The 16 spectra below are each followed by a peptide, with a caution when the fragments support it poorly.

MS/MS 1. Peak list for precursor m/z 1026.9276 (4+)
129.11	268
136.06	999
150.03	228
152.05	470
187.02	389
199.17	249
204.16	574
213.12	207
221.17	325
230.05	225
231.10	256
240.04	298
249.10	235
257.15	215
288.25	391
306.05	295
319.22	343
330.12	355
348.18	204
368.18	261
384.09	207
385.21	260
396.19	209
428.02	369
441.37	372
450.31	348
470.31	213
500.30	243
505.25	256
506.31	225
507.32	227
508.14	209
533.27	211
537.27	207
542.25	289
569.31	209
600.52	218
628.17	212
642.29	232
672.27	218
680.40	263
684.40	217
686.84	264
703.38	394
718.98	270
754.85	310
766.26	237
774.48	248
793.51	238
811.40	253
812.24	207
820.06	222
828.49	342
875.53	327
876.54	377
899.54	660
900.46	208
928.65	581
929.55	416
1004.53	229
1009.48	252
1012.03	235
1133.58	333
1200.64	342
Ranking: no reliable match

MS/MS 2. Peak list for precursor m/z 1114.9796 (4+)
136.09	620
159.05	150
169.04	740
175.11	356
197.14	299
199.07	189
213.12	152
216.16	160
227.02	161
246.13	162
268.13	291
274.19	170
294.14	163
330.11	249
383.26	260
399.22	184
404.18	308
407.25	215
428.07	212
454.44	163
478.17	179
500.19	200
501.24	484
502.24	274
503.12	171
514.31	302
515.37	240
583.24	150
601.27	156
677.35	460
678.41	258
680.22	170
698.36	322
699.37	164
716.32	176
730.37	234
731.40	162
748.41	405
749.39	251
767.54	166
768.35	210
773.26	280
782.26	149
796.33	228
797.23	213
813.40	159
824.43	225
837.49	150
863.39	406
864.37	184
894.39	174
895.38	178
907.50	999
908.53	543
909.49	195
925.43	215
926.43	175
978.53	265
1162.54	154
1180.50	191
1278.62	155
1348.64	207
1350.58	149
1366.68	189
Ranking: no peptide assigned

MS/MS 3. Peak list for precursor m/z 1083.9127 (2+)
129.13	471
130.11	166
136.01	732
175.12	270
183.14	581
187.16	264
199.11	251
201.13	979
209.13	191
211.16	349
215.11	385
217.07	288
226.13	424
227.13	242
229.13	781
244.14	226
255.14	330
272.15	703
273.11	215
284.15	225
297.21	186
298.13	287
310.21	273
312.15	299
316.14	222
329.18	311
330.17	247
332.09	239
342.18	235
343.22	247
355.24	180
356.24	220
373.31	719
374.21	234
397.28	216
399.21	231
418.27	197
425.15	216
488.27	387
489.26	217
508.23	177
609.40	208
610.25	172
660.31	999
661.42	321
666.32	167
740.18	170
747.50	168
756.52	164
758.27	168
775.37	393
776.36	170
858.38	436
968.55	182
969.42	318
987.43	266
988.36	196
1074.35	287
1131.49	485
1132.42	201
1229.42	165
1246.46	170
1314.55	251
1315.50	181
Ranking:
- EVVDT[+79.9663]LSNGSET[+79.9663]DGDDTPR 0.50
- EVVDTLS[+79.9663]NGSET[+79.9663]DGDDTPR 0.20
- EVVDT[+79.9663]LSNGS[+79.9663]ETDGDDTPR 0.15
- EVVDTLS[+79.9663]NGS[+79.9663]ETDGDDTPR 0.05
These differ only in where the modification sits.
Assigned peaks under the best match: 175.12 is y1 | 272.15 is y2 | 373.31 is y3 | 488.27 is y4 | 660.31 is y6 | 775.37 is y7 | 1229.42 is y11 | 229.13 is b2 | 255.14 is y2-NH3 | 355.24 is y3-H2O | 356.24 is y3-NH3 | 758.27 is y7-NH3 | 858.38 is y8-H3PO4 | 987.43 is y9-H3PO4 | 1074.35 is y10-H3PO4 | 1131.49 is y11-H3PO4 | 211.16 is b2-H2O | 310.21 is b3-H2O | 425.15 is b4-H2O | 201.13 is a2 | 374.21 is y3+i | 661.42 is y6+i | 776.36 is y7+i | 988.36 is y9-H3PO4+i | 1132.42 is y11-H3PO4+i

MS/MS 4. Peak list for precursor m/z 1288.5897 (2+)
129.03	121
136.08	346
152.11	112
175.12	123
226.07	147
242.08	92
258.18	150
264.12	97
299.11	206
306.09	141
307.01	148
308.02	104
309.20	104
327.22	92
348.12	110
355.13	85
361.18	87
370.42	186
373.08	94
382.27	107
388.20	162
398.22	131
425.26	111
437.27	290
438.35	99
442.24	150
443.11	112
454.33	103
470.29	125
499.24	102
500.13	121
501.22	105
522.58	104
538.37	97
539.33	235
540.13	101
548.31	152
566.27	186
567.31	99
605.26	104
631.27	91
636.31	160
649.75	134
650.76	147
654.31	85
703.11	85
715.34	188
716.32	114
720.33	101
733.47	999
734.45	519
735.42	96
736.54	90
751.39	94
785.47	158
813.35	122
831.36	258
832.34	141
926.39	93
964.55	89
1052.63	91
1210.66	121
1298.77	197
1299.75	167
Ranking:
- AAVGVTGNDITT[+79.9663]PPNKEPPPS[+79.9663]PEK 0.75
- AAVGVTGNDIT[+79.9663]TPPNKEPPPS[+79.9663]PEK 0.25
These differ only in where the modification sits.
Assigned peaks under the best match: 373.08 is y3 | 831.36 is y7 | 242.08 is b3 | 299.11 is b4 | 398.22 is b5 | 499.24 is b6 | 785.47 is b9 | 258.18 is y2-H2O | 442.24 is y4-H3PO4 | 539.33 is y5-H3PO4 | 636.31 is y6-H3PO4 | 733.47 is y7-H3PO4 | 813.35 is y7-H2O | 1298.77 is y12-H3PO4 | 538.37 is b7-H2O | 370.42 is a5 | 832.34 is y7+i

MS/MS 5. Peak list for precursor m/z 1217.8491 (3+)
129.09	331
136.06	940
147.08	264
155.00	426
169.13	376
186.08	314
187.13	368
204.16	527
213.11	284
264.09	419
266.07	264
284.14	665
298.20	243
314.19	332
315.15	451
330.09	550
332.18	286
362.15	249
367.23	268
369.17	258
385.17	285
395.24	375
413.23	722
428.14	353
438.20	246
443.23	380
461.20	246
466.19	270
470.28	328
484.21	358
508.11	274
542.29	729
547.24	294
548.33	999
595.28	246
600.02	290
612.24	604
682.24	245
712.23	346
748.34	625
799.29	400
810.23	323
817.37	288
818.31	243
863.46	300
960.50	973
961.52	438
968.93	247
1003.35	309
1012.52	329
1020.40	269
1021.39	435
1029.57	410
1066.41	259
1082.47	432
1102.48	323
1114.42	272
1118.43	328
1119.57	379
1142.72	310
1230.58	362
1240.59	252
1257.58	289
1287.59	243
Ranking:
- DPAPPS[+79.9663]PTSTSPAVQPGEEAQGDDLS[+79.9663]PDSLSEQGK 0.55
- DPAPPSPTSTS[+79.9663]PAVQPGEEAQGDDLS[+79.9663]PDSLSEQGK 0.25
- DPAPPSPTS[+79.9663]TSPAVQPGEEAQGDDLS[+79.9663]PDSLSEQGK 0.05
- DPAPPSPTST[+79.9663]SPAVQPGEEAQGDDLS[+79.9663]PDSLSEQGK 0.05
These differ only in where the modification sits.
Assigned peaks under the best match: 147.08 is y1 | 204.16 is y2 | 332.18 is y3 | 461.20 is y4 | 548.33 is y5 | 748.34 is y7 | 863.46 is y8 | 960.50 is y9 | 1240.59 is y11 | 1021.39 is y19^2 | 213.11 is b2 | 284.14 is b3 | 1118.43 is b11 | 129.09 is y1-H2O | 314.19 is y3-H2O | 1029.57 is y10-H3PO4 | 1257.58 is y12-H3PO4 | 266.07 is b3-H2O | 547.24 is b6-H3PO4 | 1020.40 is b11-H3PO4 | 1287.59 is b14-H3PO4 | 1082.47 is b22-H2O^2 | 961.52 is y9+i

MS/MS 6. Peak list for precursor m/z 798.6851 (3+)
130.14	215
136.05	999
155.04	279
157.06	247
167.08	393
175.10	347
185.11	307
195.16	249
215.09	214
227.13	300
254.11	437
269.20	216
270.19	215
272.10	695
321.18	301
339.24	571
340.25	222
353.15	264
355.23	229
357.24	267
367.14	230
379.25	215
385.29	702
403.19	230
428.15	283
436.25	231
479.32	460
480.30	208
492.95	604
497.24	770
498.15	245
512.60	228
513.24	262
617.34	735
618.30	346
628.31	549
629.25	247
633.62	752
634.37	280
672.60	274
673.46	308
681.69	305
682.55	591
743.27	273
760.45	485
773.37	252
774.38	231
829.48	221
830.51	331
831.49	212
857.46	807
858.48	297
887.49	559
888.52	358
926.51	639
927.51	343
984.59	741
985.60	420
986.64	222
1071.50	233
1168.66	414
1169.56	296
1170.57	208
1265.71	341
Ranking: none found

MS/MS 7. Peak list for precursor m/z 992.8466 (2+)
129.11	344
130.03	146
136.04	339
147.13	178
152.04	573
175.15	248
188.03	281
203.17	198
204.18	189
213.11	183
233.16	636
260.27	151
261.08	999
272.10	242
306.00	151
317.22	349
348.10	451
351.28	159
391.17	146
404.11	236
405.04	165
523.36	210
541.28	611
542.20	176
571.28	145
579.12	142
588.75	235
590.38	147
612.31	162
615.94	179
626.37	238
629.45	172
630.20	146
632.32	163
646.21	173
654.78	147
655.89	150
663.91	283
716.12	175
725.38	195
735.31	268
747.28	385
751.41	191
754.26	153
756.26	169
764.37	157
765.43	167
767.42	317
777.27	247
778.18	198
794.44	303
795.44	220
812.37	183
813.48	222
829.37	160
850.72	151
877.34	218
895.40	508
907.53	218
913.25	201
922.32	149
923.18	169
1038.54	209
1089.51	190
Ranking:
- MESDS[+79.9663]DSDKSS[+79.9663]DHSGLK 0.40
- MESDS[+79.9663]DSDKS[+79.9663]SDHSGLK 0.25
- MESDSDS[+79.9663]DKSS[+79.9663]DHSGLK 0.10
- MES[+79.9663]DSDSDKSS[+79.9663]DHSGLK 0.10
These differ only in where the modification sits.
Assigned peaks under the best match: 147.13 is y1 | 260.27 is y2 | 317.22 is y3 | 404.11 is y4 | 541.28 is y5 | 1038.54 is y9 | 261.08 is b2 | 348.10 is b3 | 630.20 is b5 | 129.11 is y1-H2O | 725.38 is y7-H3PO4 | 812.37 is y8-H3PO4 | 629.45 is y12-H3PO4^2 | 233.16 is a2 | 542.20 is y5+i

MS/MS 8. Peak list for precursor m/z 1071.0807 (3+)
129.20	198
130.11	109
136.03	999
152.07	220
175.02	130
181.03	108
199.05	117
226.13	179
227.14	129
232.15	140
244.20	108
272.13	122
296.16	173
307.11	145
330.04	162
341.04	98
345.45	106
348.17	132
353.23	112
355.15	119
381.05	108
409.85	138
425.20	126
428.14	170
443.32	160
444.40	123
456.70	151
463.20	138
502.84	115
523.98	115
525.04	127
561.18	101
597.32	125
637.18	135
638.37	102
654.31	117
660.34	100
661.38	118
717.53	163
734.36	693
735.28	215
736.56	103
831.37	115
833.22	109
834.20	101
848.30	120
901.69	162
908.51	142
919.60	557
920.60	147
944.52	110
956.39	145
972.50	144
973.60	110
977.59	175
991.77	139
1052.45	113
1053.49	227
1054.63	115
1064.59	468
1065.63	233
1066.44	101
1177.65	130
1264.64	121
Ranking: no confident match

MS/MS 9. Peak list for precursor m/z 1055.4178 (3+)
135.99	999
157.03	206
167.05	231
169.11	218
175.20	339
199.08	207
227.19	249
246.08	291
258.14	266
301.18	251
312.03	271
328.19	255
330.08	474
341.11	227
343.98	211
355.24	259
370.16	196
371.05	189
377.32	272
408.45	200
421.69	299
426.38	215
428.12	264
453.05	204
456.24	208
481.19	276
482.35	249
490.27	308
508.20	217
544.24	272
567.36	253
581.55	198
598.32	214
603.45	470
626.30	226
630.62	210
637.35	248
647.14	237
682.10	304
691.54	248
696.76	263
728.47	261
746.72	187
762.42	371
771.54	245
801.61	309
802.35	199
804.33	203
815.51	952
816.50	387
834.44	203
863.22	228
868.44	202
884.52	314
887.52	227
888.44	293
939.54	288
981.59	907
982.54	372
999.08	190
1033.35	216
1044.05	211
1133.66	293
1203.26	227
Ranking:
- DMPHPLAGS[+79.9663]SSEEAVGGDST[+79.9663]PS[+79.9663]PDLLMAR 0.20
- DMPHPLAGSSS[+79.9663]EEAVGGDST[+79.9663]PS[+79.9663]PDLLMAR 0.20
- DMPHPLAGSS[+79.9663]SEEAVGGDST[+79.9663]PS[+79.9663]PDLLMAR 0.20
- DMPHPLAGSSSEEAVGGDS[+79.9663]T[+79.9663]PS[+79.9663]PDLLMAR 0.05
These differ only in where the modification sits.
Assigned peaks under the best match: 175.20 is y1 | 377.32 is y3 | 490.27 is y4 | 603.45 is y5 | 815.51 is y7 | 408.45 is y7^2 | 982.54 is y8 | 481.19 is b4 | 762.42 is b7 | 884.52 is y8-H3PO4 | 981.59 is y9-H3PO4 | 888.44 is b9-H3PO4 | 246.08 is y2 or y4^2 | 816.50 is y7+i

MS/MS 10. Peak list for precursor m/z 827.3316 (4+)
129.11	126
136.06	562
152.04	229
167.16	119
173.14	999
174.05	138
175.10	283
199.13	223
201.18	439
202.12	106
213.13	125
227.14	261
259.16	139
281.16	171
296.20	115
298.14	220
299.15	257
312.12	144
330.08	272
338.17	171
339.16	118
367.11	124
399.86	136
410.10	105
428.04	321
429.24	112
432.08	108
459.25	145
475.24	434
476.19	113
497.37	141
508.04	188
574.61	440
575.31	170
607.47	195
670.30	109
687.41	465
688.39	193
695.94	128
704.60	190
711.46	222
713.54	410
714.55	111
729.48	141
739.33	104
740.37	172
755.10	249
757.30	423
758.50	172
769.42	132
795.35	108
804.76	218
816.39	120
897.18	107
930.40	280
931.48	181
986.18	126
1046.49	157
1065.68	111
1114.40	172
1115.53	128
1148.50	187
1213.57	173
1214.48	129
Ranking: unidentified

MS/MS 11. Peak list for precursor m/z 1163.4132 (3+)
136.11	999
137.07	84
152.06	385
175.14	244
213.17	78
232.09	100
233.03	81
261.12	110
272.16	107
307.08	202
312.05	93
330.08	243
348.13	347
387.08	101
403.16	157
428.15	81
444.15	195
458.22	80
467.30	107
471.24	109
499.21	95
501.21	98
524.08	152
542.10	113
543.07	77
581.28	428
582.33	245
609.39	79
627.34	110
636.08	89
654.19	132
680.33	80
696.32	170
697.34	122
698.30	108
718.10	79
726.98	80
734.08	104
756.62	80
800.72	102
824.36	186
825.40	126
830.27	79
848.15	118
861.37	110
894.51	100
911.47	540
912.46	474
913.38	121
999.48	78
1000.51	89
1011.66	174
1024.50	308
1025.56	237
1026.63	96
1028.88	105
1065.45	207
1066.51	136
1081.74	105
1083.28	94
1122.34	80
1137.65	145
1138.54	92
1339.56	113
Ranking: no reliable match

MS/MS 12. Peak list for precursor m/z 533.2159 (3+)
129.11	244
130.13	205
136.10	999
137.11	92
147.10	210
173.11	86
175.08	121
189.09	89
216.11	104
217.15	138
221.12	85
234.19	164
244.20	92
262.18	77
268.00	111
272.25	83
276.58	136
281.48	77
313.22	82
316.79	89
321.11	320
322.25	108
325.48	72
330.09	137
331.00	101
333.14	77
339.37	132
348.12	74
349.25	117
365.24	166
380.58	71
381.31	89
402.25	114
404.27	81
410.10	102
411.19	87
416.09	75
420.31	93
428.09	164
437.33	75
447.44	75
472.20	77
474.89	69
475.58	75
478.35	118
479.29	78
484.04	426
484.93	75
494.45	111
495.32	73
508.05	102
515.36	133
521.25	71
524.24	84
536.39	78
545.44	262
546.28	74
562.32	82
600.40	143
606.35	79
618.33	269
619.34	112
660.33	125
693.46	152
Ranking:
- SRS[+79.9663]PS[+79.9663]TESQLMSK 0.45
- SRS[+79.9663]PST[+79.9663]ESQLMSK 0.35
- SRSPS[+79.9663]T[+79.9663]ESQLMSK 0.10
These differ only in where the modification sits.
Assigned peaks under the best match: 147.10 is y1 | 234.19 is y2 | 365.24 is y3 | 478.35 is y4 | 606.35 is y5 | 693.46 is y6 | 244.20 is b2 | 129.11 is y1-H2O | 217.15 is y2-NH3 | 313.22 is b3-H3PO4 | 404.27 is b7-H3PO4^2

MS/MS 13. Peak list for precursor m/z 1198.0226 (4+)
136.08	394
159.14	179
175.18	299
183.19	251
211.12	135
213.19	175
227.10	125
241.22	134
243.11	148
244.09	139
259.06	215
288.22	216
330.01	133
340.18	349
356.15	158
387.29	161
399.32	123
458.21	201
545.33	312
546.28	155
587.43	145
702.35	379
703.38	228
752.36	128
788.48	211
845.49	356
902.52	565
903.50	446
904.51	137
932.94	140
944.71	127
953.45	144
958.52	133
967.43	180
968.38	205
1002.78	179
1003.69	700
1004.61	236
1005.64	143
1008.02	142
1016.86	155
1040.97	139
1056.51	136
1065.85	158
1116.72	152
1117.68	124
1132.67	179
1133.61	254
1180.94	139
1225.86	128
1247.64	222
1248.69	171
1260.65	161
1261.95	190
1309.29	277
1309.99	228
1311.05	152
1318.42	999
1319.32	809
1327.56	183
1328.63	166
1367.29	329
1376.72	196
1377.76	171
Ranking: none found

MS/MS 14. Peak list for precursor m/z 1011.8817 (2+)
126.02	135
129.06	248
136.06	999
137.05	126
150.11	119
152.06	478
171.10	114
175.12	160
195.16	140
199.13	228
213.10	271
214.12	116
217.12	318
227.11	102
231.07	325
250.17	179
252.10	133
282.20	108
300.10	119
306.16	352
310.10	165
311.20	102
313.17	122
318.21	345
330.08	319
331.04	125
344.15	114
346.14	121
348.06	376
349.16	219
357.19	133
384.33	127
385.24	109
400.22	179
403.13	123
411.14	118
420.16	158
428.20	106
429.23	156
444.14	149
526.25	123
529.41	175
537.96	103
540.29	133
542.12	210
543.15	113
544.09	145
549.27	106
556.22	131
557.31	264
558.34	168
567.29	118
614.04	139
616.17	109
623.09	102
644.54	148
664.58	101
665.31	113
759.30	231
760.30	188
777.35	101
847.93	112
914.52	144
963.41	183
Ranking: no confident match

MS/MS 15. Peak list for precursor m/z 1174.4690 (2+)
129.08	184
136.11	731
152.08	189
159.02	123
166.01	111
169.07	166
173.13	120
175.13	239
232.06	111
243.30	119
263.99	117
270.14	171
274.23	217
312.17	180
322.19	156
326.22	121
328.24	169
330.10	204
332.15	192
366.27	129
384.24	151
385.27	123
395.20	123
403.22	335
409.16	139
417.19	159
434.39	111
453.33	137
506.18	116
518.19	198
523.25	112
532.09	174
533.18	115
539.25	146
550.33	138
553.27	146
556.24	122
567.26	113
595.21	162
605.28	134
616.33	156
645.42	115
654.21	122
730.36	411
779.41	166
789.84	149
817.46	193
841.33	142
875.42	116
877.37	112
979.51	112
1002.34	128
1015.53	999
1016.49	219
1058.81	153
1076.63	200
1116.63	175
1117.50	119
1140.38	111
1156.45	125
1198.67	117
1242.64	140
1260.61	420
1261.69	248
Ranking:
- S[+79.9663]LSNS[+79.9663]NPDISGTPTSPDDEVR 0.45
- SLS[+79.9663]NS[+79.9663]NPDISGTPTSPDDEVR 0.40
These differ only in where the modification sits.
Assigned peaks under the best match: 175.13 is y1 | 274.23 is y2 | 403.22 is y3 | 518.19 is y4 | 730.36 is y6 | 817.46 is y7 | 1015.53 is y9 | 1116.63 is y10 | 1260.61 is y12 | 616.33 is y5-NH3 | 1242.64 is y12-H2O | 270.14 is b3-H3PO4 | 384.24 is b4-H3PO4 | 877.37 is b8-H3PO4 | 1016.49 is y9+i | 1117.50 is y10+i | 1261.69 is y12+i

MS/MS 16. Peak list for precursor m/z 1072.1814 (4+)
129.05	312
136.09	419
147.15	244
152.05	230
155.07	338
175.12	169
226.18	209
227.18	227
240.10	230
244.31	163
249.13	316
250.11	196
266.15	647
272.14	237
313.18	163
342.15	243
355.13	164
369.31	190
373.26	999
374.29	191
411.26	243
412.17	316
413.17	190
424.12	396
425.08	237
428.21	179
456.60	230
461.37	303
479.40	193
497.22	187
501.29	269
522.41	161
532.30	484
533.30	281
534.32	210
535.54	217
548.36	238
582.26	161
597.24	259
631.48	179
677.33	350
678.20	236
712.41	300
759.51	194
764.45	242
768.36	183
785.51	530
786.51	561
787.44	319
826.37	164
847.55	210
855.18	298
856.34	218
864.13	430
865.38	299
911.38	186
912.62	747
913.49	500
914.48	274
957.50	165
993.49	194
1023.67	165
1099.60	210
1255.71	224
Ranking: no reliable match

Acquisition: The biological source of the sample is Mus musculus. The peptides were measured on Orbitrap Fusion Lumos. Fragment masses are of low resolution, good to about 0.5 m/z.